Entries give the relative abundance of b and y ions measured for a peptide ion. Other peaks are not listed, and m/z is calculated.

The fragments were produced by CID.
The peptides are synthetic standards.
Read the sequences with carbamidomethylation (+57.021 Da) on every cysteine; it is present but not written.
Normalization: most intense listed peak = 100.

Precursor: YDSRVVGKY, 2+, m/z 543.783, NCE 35
[182.081,6%] y_1+
[279.098,6%] b_2+
[310.176,3%] y_2+
[367.198,9%] y_3+
[404.737,100%] y_7++
[453.246,27%] b_8++
[462.251,32%] y_8++
[466.266,3%] y_4+
[522.231,4%] b_4+
[565.334,1%] y_5+
[621.299,9%] b_5+
[720.367,44%] b_6+
[721.436,14%] y_6+
[777.389,25%] b_7+
[808.468,6%] y_7+
[905.484,12%] b_8+
[923.495,3%] y_8+

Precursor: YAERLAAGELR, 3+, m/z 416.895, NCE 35
[175.119,4%] y_1+
[235.108,15%] b_2+
[273.156,8%] y_5++
[288.203,23%] y_2+
[308.674,8%] y_6++
[352.690,31%] b_6++
[388.208,23%] b_7++
[443.267,12%] y_8++
[474.267,27%] y_4+
[481.241,8%] b_9++
[507.788,88%] y_9++
[543.307,100%] y_10++
[545.304,38%] y_5+
[616.341,8%] y_6+
[633.336,4%] b_5+
[704.373,12%] b_6+

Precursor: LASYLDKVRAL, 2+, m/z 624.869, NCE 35
[185.128,2%] b_2+
[272.160,4%] b_3+
[359.240,14%] y_3+
[407.761,3%] y_7++
[435.224,5%] b_4+
[445.753,1%] b_8++
[458.309,19%] y_4+
[489.293,21%] y_8++
[523.803,28%] b_9++
[532.809,100%] y_9++
[548.308,5%] b_5+
[559.322,23%] b_10++
[568.327,38%] y_10++
[586.404,42%] y_5+
[663.335,9%] b_6+
[701.430,44%] y_6+
[791.430,3%] b_7+
[814.515,33%] y_7+
[890.498,11%] b_8+
[977.578,10%] y_8+
[1046.599,2%] b_9+
[1064.610,15%] y_9+
[1117.636,1%] b_10+
[1135.647,2%] y_10+

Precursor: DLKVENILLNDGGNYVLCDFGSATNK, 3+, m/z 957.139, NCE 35
[357.213,2%] b_3+
[362.203,7%] y_3+
[433.241,5%] y_4+
[456.282,4%] b_4+
[463.271,1%] b_8++
[500.214,2%] y_9++
[520.273,9%] y_5+
[556.756,3%] y_10++
[577.294,19%] y_6+
[585.324,6%] b_5+
[606.290,4%] y_11++
[634.348,1%] b_11++
[687.822,3%] y_12++
[699.367,3%] b_6+
[724.362,15%] y_7+
[744.843,2%] y_13++
[748.391,3%] b_14++
[773.354,4%] y_14++
[801.865,6%] y_15++
[812.451,20%] b_7+
[829.923,36%] b_15++
[839.389,23%] y_8+
[859.378,8%] y_16++
[879.457,23%] b_16++
[916.399,30%] y_17++
[925.535,22%] b_8+
[935.999,24%] b_17++
[972.941,7%] y_18++
[999.420,60%] y_9+
[1016.014,10%] b_18++
[1029.484,28%] y_19++
[1038.619,20%] b_9+
[1073.528,9%] b_19++
[1086.026,2%] y_20++
[1112.504,100%] y_10+
[1143.047,3%] y_21++
[1147.062,15%] b_20++
[1152.662,7%] b_10+
[1175.573,10%] b_21++
[1207.568,3%] y_22++
[1211.573,39%] y_11+
[1219.089,9%] b_22++
[1254.607,14%] b_23++
[1257.103,4%] y_23++
[1267.689,7%] b_11+
[1305.131,3%] b_24++
[1321.150,2%] y_24++
[1324.711,2%] b_12+
[1362.153,7%] b_25++
[1374.636,7%] y_12+
[1381.732,2%] b_13+
[1488.679,1%] y_13+
[1495.775,3%] b_14+
[1602.722,2%] y_15+
[1658.838,2%] b_15+
[1717.749,2%] y_16+
[1757.907,3%] b_16+
[1831.792,2%] y_17+

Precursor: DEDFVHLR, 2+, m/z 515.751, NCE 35
[175.119,10%] y_1+
[245.077,22%] b_2+
[262.669,9%] y_4++
[288.203,27%] y_2+
[336.203,17%] y_5++
[360.104,55%] b_3+
[393.716,84%] y_6++
[425.262,100%] y_3+
[428.695,4%] b_7++
[458.238,52%] y_7++
[507.172,64%] b_4+
[524.330,62%] y_4+
[606.241,19%] b_5+
[671.399,59%] y_5+
[743.299,20%] b_6+
[786.426,64%] y_6+
[856.384,15%] b_7+
[915.468,2%] y_7+

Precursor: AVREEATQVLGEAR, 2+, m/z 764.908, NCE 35
[246.156,37%] y_2+
[327.214,15%] b_3+
[375.199,2%] y_3+
[379.196,1%] b_7++
[432.220,11%] y_4+
[443.225,2%] b_8++
[456.257,9%] b_4+
[492.759,3%] b_9++
[545.304,15%] y_5+
[549.301,1%] b_10++
[577.812,2%] b_11++
[585.299,31%] b_5+
[601.804,2%] y_11++
[642.333,3%] b_12++
[644.373,18%] y_6+
[656.336,8%] b_6+
[677.852,1%] b_13++
[679.855,17%] y_12++
[729.389,11%] y_13++
[757.384,7%] b_7+
[772.431,7%] y_7+
[873.479,23%] y_8+
[885.442,17%] b_8+
[944.516,64%] y_9+
[984.511,28%] b_9+
[1073.559,26%] y_10+
[1097.595,28%] b_10+
[1154.616,14%] b_11+
[1202.601,43%] y_11+
[1283.659,100%] b_12+
[1354.696,18%] b_13+

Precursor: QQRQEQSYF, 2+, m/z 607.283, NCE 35
[257.124,2%] b_2+
[329.150,24%] y_2+
[399.696,5%] b_6++
[413.226,6%] b_3+
[416.182,12%] y_3+
[443.212,20%] b_7++
[479.225,2%] y_7++
[524.744,100%] b_8++
[541.284,5%] b_4+
[543.254,3%] y_8++
[544.240,8%] y_4+
[670.327,14%] b_5+
[673.283,3%] y_5+
[798.385,30%] b_6+
[801.341,2%] y_6+
[885.417,23%] b_7+
[957.442,7%] y_7+
[1048.481,3%] b_8+

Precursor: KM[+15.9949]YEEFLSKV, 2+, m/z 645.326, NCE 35
[246.181,19%] y_2+
[276.138,6%] b_2+
[297.186,1%] y_5++
[333.213,27%] y_3+
[439.201,4%] b_3+
[446.297,10%] y_4+
[479.223,1%] b_7++
[522.739,6%] b_8++
[568.244,9%] b_4+
[581.278,9%] y_9++
[586.786,11%] b_9++
[593.366,28%] y_5+
[697.286,17%] b_5+
[722.408,16%] y_6+
[844.355,25%] b_6+
[851.451,12%] y_7+
[957.439,100%] b_7+
[1014.514,40%] y_8+
[1044.471,93%] b_8+
[1161.550,66%] y_9+
[1172.566,7%] b_9+

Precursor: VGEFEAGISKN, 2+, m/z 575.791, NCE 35
[261.156,11%] y_2+
[286.140,18%] b_3+
[348.188,86%] y_3+
[359.690,2%] y_7++
[433.208,17%] b_4+
[461.272,17%] y_4+
[497.746,20%] y_9++
[509.764,11%] b_10++
[518.293,79%] y_5+
[526.256,16%] y_10++
[562.251,37%] b_5+
[589.330,56%] y_6+
[633.288,42%] b_6+
[690.309,16%] b_7+
[718.373,56%] y_7+
[803.393,100%] b_8+
[865.441,55%] y_8+
[890.425,29%] b_9+
[994.484,16%] y_9+
[1018.520,82%] b_10+
[1051.505,23%] y_10+

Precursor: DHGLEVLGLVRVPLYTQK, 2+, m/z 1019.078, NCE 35
[310.115,4%] b_3+
[376.219,6%] y_3+
[423.199,5%] b_4+
[467.753,1%] b_9++
[517.287,4%] b_10++
[539.282,6%] y_4+
[552.241,5%] b_5+
[595.338,1%] b_11++
[644.872,8%] b_12++
[651.310,12%] b_6+
[652.366,4%] y_5+
[693.927,2%] y_12++
[743.461,2%] y_13++
[749.419,28%] y_6+
[764.394,17%] b_7+
[807.983,4%] y_14++
[821.415,5%] b_8+
[831.472,8%] b_15++
[848.488,12%] y_7+
[864.525,4%] y_15++
[881.996,7%] b_16++
[893.035,10%] y_16++
[934.499,16%] b_9+
[946.025,20%] b_17++
[961.565,100%] y_17++
[1004.589,18%] y_8+
[1033.568,7%] b_10+
[1103.657,11%] y_9+
[1189.669,17%] b_11+
[1216.741,25%] y_10+
[1273.763,24%] y_11+
[1288.737,30%] b_12+
[1385.790,1%] b_13+
[1386.847,14%] y_12+
[1485.915,7%] y_13+
[1498.874,7%] b_14+
[1614.958,2%] y_14+
[1661.937,7%] b_15+
[1762.985,2%] b_16+
[1785.063,1%] y_16+

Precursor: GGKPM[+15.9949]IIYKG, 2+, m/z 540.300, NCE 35
[204.134,9%] y_2+
[243.145,6%] b_3+
[340.198,1%] b_4+
[357.204,1%] b_7++
[367.198,15%] y_3+
[419.231,5%] y_7++
[438.736,2%] b_8++
[480.282,10%] y_4+
[483.278,16%] y_8++
[487.233,7%] b_5+
[502.784,5%] b_9++
[511.789,8%] y_9++
[593.366,3%] y_5+
[600.317,12%] b_6+
[713.401,53%] b_7+
[740.401,2%] y_6+
[837.454,100%] y_7+
[876.465,74%] b_8+

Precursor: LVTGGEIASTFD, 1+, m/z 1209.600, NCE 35
[428.250,5%] b_5+
[469.193,2%] y_4+
[540.230,3%] y_5+
[557.293,11%] b_6+
[653.314,13%] y_6+
[670.377,47%] b_7+
[741.414,89%] b_8+
[782.357,6%] y_7+
[828.446,50%] b_9+
[839.378,3%] y_8+
[896.400,13%] y_9+
[929.494,65%] b_10+
[997.447,61%] y_10+
[1076.562,100%] b_11+

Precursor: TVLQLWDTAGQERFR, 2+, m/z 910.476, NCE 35
[314.207,2%] b_3+
[322.187,4%] y_2+
[442.266,4%] b_4+
[478.288,10%] y_3+
[482.752,30%] y_8++
[540.265,2%] y_9++
[555.350,8%] b_5+
[607.331,1%] y_4+
[633.305,3%] y_10++
[689.847,5%] y_11++
[735.390,1%] y_5+
[741.429,4%] b_6+
[753.876,3%] y_12++
[792.411,4%] y_6+
[810.418,11%] y_13++
[856.456,15%] b_7+
[859.952,2%] y_14++
[863.448,4%] y_7+
[957.504,1%] b_8+
[964.496,100%] y_8+
[1028.541,2%] b_9+
[1079.523,5%] y_9+
[1265.602,5%] y_10+
[1342.664,2%] b_12+
[1378.686,2%] y_11+
[1498.765,3%] b_13+
[1645.833,5%] b_14+

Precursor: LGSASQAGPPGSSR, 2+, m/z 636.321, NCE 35
[258.145,1%] b_3+
[262.151,3%] y_2+
[329.182,3%] b_4+
[349.183,2%] y_3+
[406.204,5%] y_4+
[416.214,3%] b_5+
[472.233,2%] y_10++
[503.257,10%] y_5+
[507.752,2%] y_11++
[544.273,9%] b_6+
[551.268,7%] y_12++
[579.779,9%] y_13++
[600.310,79%] y_6+
[615.310,23%] b_7+
[657.331,100%] y_7+
[672.331,17%] b_8+
[728.369,55%] y_8+
[769.384,2%] b_9+
[856.427,18%] y_9+
[866.437,1%] b_10+
[923.458,1%] b_11+
[943.459,23%] y_10+
[1010.490,3%] b_12+
[1014.496,2%] y_11+
[1097.522,2%] b_13+